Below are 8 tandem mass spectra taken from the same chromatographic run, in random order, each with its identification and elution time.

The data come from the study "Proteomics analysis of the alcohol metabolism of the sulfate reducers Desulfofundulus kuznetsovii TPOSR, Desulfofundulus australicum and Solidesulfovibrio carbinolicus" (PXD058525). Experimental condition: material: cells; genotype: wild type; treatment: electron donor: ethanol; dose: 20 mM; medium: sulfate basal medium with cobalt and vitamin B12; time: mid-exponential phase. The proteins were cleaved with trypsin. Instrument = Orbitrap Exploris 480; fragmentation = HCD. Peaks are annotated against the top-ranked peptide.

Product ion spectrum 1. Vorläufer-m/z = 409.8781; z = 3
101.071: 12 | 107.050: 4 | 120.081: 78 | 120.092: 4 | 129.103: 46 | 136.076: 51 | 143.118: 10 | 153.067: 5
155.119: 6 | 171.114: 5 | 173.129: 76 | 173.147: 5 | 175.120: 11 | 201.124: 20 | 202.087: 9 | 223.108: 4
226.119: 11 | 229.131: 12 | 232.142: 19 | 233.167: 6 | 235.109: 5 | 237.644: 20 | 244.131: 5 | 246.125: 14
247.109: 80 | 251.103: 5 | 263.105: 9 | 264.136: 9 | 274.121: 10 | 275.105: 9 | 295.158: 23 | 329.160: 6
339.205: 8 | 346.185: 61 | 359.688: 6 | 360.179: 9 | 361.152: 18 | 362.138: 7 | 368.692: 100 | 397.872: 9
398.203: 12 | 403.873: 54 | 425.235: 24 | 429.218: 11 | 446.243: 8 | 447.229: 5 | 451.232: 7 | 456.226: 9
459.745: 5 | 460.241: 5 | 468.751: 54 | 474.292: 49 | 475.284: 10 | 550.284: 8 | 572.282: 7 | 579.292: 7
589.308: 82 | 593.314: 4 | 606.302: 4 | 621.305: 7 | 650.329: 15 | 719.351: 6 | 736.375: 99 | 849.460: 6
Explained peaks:
* 175.120 = y1
* 232.142 = y2
* 346.185 = y3
* 237.644 = y4 2+
* 589.308 = y5
* 295.158 = y5 2+
* 736.375 = y6
* 368.692 = y6 2+
* 849.460 = y7
* 425.235 = y7 2+
* 468.751 = y8 2+
* 550.284 = y9 2+
* 329.160 = y3-NH3
* 229.131 = y4-NH3 2+
* 572.282 = y5-NH3
* 719.351 = y6-NH3
* 359.688 = y6-H2O 2+
* 360.179 = y6-NH3 2+
* 459.745 = y8-H2O 2+
* 460.241 = y8-NH3 2+
* 274.121 = b2-H2O
* 275.105 = b2-NH3
* 361.152 = b3-H2O
* 362.138 = b3-NH3
* 621.305 = b5-H2O
* 101.071 = a1
* 264.136 = a2
* 403.873 = prec-H2O 3+
* 173.129 = internal SI-CO
* 201.124 = internal SI
* 223.108 = internal YS-CO
* 235.109 = internal FD-CO
* 244.131 = internal DK
* 251.103 = internal YS
* 263.105 = internal FD
* 120.081 = immonium F
* 136.076 = immonium Y
Rank 1: QYSIFDKNGR
Confidence: 0.99
Eluted at 17.1 min

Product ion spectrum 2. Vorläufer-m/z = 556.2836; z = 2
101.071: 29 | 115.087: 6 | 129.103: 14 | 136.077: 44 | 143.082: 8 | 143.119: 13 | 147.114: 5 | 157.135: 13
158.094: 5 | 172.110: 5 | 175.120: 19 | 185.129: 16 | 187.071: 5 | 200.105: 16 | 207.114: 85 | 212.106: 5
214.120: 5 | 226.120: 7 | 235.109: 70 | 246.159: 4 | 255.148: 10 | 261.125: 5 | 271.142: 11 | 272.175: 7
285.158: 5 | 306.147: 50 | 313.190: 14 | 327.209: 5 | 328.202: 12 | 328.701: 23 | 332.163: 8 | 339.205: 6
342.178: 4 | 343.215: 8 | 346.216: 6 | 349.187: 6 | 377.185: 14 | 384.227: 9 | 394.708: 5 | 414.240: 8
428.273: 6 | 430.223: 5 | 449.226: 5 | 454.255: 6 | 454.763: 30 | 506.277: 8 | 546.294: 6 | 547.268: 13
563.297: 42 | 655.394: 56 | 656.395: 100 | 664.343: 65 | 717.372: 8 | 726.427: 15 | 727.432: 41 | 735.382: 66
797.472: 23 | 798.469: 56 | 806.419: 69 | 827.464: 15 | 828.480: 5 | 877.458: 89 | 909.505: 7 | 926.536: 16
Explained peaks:
* 175.120 = y1
* 272.175 = y2
* 343.215 = y3
* 506.277 = y4
* 563.297 = y5
* 664.343 = y6
* 735.382 = y7
* 806.419 = y8
* 877.458 = y9
* 235.109 = b2
* 306.147 = b3
* 377.185 = b4
* 158.094 = y1-NH3
* 255.148 = y2-NH3
* 717.372 = y7-H2O
* 394.708 = y8-H2O 2+
* 430.223 = y9-H2O 2+
* 207.114 = a2
* 349.187 = a4
* 115.087 = internal AA-CO
* 143.082 = internal AA
* 214.120 = internal AAA
* 332.163 = internal YAP
* 136.077 = immonium Y
Rank 1: AYAAATGYAPR
Confidence: 0.99
Probable co-eluting peptide: LAQAAPQLAAR (2+, m/z 555.33): b2 185.129, y2 246.159, b3 313.190, b4 384.227, y6 655.394, y7 726.427, y8 797.472
Eluted at 13.9 min

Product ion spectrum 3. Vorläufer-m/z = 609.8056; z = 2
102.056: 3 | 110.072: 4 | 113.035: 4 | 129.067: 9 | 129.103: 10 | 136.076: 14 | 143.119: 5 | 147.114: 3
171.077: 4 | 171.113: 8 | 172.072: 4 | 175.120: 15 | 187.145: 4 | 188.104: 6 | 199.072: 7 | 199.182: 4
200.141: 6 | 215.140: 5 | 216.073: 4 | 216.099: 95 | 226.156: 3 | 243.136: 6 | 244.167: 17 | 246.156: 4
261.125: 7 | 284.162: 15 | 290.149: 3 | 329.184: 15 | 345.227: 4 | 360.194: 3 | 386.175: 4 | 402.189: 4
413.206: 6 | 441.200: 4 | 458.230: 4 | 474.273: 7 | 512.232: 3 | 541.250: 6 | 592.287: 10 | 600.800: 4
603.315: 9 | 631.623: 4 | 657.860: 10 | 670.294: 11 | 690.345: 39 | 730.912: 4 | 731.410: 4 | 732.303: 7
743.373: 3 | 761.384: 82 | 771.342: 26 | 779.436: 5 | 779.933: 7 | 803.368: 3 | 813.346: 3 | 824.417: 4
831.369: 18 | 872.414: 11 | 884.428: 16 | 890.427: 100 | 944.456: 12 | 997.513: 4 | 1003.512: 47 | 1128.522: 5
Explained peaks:
* 175.120 = y1
* 246.156 = y2
* 345.227 = y3
* 474.273 = y4
* 603.315 = y5
* 690.345 = y6
* 761.384 = y7
* 890.427 = y8
* 1003.512 = y9
* 216.099 = b2
* 329.184 = b3
* 458.230 = b4
* 743.373 = y7-H2O
* 872.414 = y8-H2O
* 199.072 = b2-NH3
* 441.200 = b4-NH3
* 188.104 = a2
* 600.800 = prec-H2O 2+
* 143.119 = internal VA-CO
* 171.113 = internal VA
* 215.140 = internal IE-CO
* 243.136 = internal IE
* 102.056 = immonium E
Rank 1: TNIEASEEVAR
Confidence: 0.99
Probable co-eluting peptide: YGSGHTEVILTENHDR (3+, m/z 609.96): y2 290.149, y4 541.250, y5 670.294, b7 732.303, y6 771.342, b8 831.369, y7 884.428, b9 944.456, y8 997.513
Eluted at 12.5 min

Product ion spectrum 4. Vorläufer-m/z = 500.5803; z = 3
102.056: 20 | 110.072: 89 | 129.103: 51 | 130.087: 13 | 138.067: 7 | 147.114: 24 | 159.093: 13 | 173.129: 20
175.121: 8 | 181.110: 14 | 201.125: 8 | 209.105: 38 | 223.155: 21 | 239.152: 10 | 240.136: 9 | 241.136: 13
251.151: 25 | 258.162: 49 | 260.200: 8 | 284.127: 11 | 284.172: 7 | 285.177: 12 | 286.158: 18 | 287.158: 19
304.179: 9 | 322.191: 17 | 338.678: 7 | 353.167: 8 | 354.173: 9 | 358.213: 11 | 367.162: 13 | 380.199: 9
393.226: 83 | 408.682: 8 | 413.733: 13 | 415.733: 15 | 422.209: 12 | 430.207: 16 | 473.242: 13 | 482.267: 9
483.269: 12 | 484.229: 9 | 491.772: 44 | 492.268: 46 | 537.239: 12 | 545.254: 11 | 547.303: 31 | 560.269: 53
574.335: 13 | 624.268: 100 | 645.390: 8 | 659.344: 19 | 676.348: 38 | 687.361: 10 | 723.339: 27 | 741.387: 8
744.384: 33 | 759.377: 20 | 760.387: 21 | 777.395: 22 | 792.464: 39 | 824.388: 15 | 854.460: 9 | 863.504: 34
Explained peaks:
* 147.114 = y1
* 422.209 = y4
* 537.239 = y5
* 624.268 = y6
* 723.339 = y7
* 824.388 = y8
* 251.151 = b2
* 322.191 = b3
* 393.226 = b4
* 547.303 = b6
* 676.348 = b7
* 338.678 = b7 2+
* 777.395 = b8
* 129.103 = y1-H2O
* 130.087 = y1-NH3
* 201.125 = y2-NH3
* 358.213 = y4-CH4SO
* 560.269 = y6-CH4SO
* 659.344 = y7-CH4SO
* 353.167 = y7-H2O 2+
* 760.387 = y8-CH4SO
* 545.254 = y11-H2O 2+
* 304.179 = b3-H2O
* 759.377 = b8-H2O
* 380.199 = b8-H2O 2+
* 473.242 = b10-H2O 2+
* 223.155 = a2
* 240.136 = internal AAP
* 284.127 = internal PGE
* 102.056 = immonium E
* 110.072 = immonium H
Rank 1: HIAAPGETVSDM[+15.9949]GAK
Confidence: 0.99
Eluted at 9.6 min

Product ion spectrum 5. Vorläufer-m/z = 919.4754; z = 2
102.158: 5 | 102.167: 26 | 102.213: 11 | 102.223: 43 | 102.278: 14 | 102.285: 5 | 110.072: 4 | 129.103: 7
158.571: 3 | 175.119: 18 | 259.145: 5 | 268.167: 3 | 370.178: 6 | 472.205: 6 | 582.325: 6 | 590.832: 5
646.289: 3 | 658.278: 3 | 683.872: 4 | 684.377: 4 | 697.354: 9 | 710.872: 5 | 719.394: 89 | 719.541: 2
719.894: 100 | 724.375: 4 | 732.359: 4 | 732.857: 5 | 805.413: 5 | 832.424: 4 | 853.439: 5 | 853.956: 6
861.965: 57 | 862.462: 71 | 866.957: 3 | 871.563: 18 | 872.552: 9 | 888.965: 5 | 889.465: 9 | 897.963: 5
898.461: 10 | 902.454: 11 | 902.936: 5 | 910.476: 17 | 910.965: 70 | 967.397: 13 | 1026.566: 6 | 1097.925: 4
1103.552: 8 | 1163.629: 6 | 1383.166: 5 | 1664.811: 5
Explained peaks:
* 175.119 = y1
* 871.563 = y8
* 590.832 = y11 2+
* 683.872 = y12 2+
* 719.394 = y13 2+
* 805.413 = y15 2+
* 861.965 = y16 2+
* 472.205 = b5
* 658.278 = b6
* 967.397 = b9
* 732.359 = b14 2+
* 832.424 = b16 2+
* 259.145 = y2-NH3
* 1026.566 = y10-NH3
* 1163.629 = y11-NH3
* 582.325 = y11-NH3 2+
* 710.872 = y13-NH3 2+
* 853.439 = y16-NH3 2+
* 910.476 = prec-H2O 2+
* 910.965 = prec-NH3 2+
* 110.072 = immonium H
* 684.377 = y12 2+ iso1
* 719.894 = y13 2+ iso1
* 732.857 = b14 2+ iso1
* 862.462 = y16 2+ iso1
Rank 1: DLGDAWHGDRVVAAVTR
Confidence: 0.99
Eluted at 25.3 min

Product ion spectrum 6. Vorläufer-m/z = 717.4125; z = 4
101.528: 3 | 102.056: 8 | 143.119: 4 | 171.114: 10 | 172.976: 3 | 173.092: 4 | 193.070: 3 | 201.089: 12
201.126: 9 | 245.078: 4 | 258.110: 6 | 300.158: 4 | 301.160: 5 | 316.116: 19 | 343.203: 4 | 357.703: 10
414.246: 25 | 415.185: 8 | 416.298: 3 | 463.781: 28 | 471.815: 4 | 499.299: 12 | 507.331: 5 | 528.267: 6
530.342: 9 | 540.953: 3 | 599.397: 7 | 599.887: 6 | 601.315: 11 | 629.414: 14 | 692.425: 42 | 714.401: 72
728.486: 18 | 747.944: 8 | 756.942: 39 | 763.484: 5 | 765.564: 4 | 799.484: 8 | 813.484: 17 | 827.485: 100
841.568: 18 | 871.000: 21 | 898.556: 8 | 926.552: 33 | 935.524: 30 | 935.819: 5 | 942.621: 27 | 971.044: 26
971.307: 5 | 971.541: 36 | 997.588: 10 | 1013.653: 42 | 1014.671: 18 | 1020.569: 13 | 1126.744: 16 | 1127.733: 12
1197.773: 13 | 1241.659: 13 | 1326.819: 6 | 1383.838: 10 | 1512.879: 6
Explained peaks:
* 416.298 = y3
* 530.342 = y4
* 629.414 = y5
* 728.486 = y6
* 841.568 = y7
* 942.621 = y8
* 471.815 = y8 2+
* 1013.653 = y9
* 507.331 = y9 2+
* 1126.744 = y10
* 1197.773 = y11
* 599.397 = y11 2+
* 1326.819 = y12
* 1383.838 = y13
* 692.425 = y13 2+
* 1512.879 = y14
* 756.942 = y14 2+
* 813.484 = y15 2+
* 871.000 = y16 2+
* 935.524 = y17 2+
* 971.044 = y18 2+
* 1020.569 = y19 2+
* 601.315 = b5
* 301.160 = b5 2+
* 714.401 = b6
* 357.703 = b6 2+
* 827.485 = b7
* 414.246 = b7 2+
* 926.552 = b8
* 463.781 = b8 2+
* 997.588 = b9
* 499.299 = b9 2+
* 1241.659 = b11
* 747.944 = y14-H2O 2+
* 763.484 = b7-CH4SO
* 898.556 = a8
* 143.119 = internal VA-CO
* 171.114 = internal VA
* 173.092 = internal AT
* 201.089 = internal AE
* 245.078 = internal ED
* 258.110 = internal GEA
* 300.158 = internal VAE
* 316.116 = internal AED
* 415.185 = internal VAED
* 102.056 = immonium E
* 971.541 = y18 2+ iso1
Rank 1: M[+15.9949]SRPLLIVAEDIEGEALATLVVNKLR
Confidence: 0.99
Eluted at 51.4 min

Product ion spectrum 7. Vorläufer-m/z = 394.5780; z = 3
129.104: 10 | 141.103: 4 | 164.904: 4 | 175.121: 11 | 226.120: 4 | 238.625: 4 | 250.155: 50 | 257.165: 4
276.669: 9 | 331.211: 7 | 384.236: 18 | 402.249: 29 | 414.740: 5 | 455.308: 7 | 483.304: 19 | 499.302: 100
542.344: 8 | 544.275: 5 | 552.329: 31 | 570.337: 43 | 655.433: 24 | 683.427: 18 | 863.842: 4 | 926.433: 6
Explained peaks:
* 175.121 = y1
* 331.211 = y3
* 402.249 = y4
* 499.302 = y5
* 250.155 = y5 2+
* 384.236 = b3
* 483.304 = b4
* 570.337 = b5
* 683.427 = b6
* 257.165 = y2-NH3
* 552.329 = b5-H2O
* 276.669 = b5-H2O 2+
* 455.308 = a4
* 542.344 = a5
* 655.433 = a6
* 226.120 = internal PAG
Rank 1: RLNVSIPAGVR
Confidence: 0.99
Eluted at 19.8 min

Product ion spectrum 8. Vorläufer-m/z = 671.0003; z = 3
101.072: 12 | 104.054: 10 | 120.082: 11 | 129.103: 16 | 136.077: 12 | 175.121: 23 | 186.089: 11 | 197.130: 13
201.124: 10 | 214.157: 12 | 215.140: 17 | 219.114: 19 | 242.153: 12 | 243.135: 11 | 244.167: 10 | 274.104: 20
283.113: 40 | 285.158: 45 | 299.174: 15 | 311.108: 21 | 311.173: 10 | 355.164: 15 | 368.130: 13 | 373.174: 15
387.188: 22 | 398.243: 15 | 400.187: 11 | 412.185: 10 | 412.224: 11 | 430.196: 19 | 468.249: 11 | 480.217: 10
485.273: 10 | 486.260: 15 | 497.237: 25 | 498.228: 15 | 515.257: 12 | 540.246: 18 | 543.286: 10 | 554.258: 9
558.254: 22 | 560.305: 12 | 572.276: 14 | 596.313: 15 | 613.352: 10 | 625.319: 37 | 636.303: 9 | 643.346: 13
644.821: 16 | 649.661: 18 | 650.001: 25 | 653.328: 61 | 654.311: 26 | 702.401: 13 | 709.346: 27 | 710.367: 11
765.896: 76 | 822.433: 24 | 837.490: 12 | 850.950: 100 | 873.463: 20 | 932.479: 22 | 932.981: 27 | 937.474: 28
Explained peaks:
* 175.121 = y1
* 613.352 = y4
* 644.821 = y9 2+
* 709.346 = y10 2+
* 765.896 = y11 2+
* 822.433 = y12 2+
* 850.950 = y13 2+
* 932.479 = y14 2+
* 311.108 = b2
* 368.130 = b3
* 596.313 = y4-NH3
* 710.367 = y5-H2O
* 636.303 = y9-NH3 2+
* 283.113 = a2
* 101.072 = immonium Q
* 104.054 = immonium M
* 120.082 = immonium F
* 136.077 = immonium Y
* 932.981 = y14 2+ iso1
Rank 1: M[+15.9949]YGILEEQFRDYFKR
Confidence: 0.99
Eluted at 32.6 min